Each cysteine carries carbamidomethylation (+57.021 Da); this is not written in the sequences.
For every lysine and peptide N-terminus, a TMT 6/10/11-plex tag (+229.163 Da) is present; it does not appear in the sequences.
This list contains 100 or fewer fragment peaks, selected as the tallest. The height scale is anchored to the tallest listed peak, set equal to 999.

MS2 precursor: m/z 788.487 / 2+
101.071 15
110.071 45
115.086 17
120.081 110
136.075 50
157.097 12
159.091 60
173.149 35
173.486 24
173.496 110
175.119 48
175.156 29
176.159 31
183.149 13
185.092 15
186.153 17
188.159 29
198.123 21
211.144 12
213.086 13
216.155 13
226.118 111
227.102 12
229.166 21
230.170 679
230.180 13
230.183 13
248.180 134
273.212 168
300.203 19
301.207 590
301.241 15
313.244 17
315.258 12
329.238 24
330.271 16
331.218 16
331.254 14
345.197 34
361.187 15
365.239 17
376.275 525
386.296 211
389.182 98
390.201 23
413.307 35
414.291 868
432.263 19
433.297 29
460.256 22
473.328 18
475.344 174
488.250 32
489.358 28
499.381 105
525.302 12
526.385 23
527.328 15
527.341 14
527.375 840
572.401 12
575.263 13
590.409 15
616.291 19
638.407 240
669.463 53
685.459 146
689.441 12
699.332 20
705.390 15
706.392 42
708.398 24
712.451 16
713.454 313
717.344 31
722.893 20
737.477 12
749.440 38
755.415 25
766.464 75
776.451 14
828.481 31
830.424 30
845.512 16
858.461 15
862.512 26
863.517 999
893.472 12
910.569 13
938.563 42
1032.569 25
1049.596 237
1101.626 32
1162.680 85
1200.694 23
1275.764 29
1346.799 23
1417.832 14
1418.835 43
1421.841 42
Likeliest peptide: AIIWPQYVK
Assignment confidence: 0.99
Modifications: only the fixed ones
Taxon: Sus scrofa
Measured neutral mass: 1574.959 Da
Stretches of unproven order: none
Ion assignments:
101.071 → imm. Q
136.075 → imm. Y
159.091 → imm. W
198.123 → internal PQ-CO
226.118 → internal PQ
230.170 → cleaved tag
273.212 → a1
301.207 → b1
376.275 → y1
386.296 → a2
389.182 → internal PQY
414.291 → b2
432.263 → y5(2+)
475.344 → y2
488.250 → internal PQYV
499.381 → a3
525.302 → y6(2+)
527.375 → b3
575.263 → internal WPQY
638.407 → y3
685.459 → a4
713.454 → b4
749.440 → y4-NH3
766.464 → y4
863.517 → y5
910.569 → a6
938.563 → b6
1032.569 → y6-NH3
1049.596 → y6
1101.626 → b7
1162.680 → y7
1200.694 → b8
1275.764 → y8

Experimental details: The sample material stems from Sus scrofa domesticus. Experimental condition: strain: Large White; material: myocardial tissue. The sample was digested using trypsin. Note that the data were acquired on Orbitrap Fusion with HCD fragmentation.